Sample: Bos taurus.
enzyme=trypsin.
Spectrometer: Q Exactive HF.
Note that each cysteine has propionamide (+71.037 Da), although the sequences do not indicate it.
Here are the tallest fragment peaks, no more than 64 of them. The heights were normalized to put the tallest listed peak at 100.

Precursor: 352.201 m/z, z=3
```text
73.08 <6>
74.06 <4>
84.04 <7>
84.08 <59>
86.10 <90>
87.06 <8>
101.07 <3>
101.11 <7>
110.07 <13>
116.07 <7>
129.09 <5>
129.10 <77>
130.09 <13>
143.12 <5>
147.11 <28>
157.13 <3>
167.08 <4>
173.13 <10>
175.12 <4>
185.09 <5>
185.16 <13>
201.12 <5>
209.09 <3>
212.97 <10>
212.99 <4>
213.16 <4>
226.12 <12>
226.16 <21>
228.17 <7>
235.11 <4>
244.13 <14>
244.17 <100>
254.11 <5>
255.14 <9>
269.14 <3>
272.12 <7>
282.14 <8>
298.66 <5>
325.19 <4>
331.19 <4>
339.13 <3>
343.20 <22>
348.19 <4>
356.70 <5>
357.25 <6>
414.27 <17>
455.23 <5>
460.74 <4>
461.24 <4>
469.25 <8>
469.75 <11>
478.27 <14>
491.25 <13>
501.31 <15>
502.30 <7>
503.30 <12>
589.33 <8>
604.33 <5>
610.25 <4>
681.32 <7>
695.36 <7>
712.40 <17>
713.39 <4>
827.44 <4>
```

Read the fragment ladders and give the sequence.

Converting the precursor at m/z 352.201 (3+) to neutral mass gives 1053.581 Da.

y ladder (C-terminus first), start = water + proton (19.018):
y1 147.11: +128.09 = K
y2 244.17: +97.06 = P
y3 357.25: +113.08 = L/I
y4 414.27: +57.02 = G
y5 501.31: +87.04 = S
y7 712.40: +211.09 = maybe N + P; order not shown
y8 827.44: +115.04 = D
From the last y ion to the whole peptide (MH+): 227.15 = maybe A + R, or K + V; order not shown

b fragments, read from the N-terminus, starting with one proton (1.007):
b2 228.17: +227.16 = maybe K + V; order not shown
b3 343.20: +115.03 = D

Sequence with mass gaps: [227.16 Da]D[211.09 Da]SGLPK. Mass does not tell L from I, so L stands for either.

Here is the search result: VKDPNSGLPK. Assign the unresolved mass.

227.16: VK, 227.163 by calculation
211.09: PN, 211.096 by calculation
Calculated mass 1053.582 Da; observed 1053.581 Da.

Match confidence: 0.99
Fragment assignments: {"147.11": "y1", "74.06": "y1²⁺", "244.17": "y2", "357.25": "y3", "414.27": "y4", "501.31": "y5", "712.40": "y7", "356.70": "y7²⁺", "827.44": "y8", "478.27": "y9²⁺", "228.17": "b2", "343.20": "b3", "129.10": "y1-H2O", "130.09": "y1-NH3", "226.16": "y2-H2O", "348.19": "y7-NH3²⁺", "469.25": "y9-H2O²⁺", "469.75": "y9-NH3²⁺", "325.19": "b3-H2O", "269.14": "b5-NH3²⁺", "681.32": "b7-NH3", "244.13": "int KD", "455.23": "int KDPN", "84.08": "immonium K-NH3", "86.10": "immonium L/I", "87.06": "immonium N", "101.11": "immonium K"}